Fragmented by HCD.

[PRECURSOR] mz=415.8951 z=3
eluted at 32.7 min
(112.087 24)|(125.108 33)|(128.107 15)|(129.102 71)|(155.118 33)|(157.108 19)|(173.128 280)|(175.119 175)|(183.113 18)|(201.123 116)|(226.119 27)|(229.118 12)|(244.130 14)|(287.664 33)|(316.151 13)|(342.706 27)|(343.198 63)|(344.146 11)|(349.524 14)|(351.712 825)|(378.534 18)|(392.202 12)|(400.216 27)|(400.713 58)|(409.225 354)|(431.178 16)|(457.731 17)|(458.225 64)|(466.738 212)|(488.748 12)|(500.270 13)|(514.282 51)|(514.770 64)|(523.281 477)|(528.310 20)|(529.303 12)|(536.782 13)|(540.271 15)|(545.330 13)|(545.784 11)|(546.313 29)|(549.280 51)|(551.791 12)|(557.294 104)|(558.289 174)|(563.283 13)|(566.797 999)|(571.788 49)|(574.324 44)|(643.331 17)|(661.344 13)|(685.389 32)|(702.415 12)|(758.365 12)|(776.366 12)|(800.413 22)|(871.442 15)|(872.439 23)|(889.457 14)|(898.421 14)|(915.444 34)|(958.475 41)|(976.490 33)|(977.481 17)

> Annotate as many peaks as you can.
566.797 → y9(2+)
351.712 → y5(2+)
523.281 → y8(2+)
409.225 → y6(2+)
173.128 → a2
466.738 → y7(2+)
175.119 → y1
558.289 → y9-NH3(2+)
201.123 → b2
557.294 → y4-NH3
514.770 → y8-NH3(2+)
343.198 → y5-NH3(2+)
400.713 → y6-NH3(2+)
574.324 → y4
287.664 → y4(2+)
685.389 → y5-NH3
400.216 → y6-H2O(2+)
112.087 → imm. R-NH3
800.413 → y6-NH3
157.108 → y1-H2O
183.113 → b2-H2O
457.731 → y7-H2O(2+)
431.178 → SLDD internal
244.130 → DK internal
316.151 → SLD internal
500.270 → y3-NH3
229.118 → LD internal
702.415 → y5
344.146 → LDD internal

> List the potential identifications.
LSLDDKGWRR
Confidence: firm

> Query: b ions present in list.
b2.

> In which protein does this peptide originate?
Phosphatidylinositol polyphosphate 5-phosphatase type IV (INPP5E, Q9NRR6), residues 84 to 93.

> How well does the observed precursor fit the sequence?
+0.7 ppm, based on a calculated m/z of 415.8948.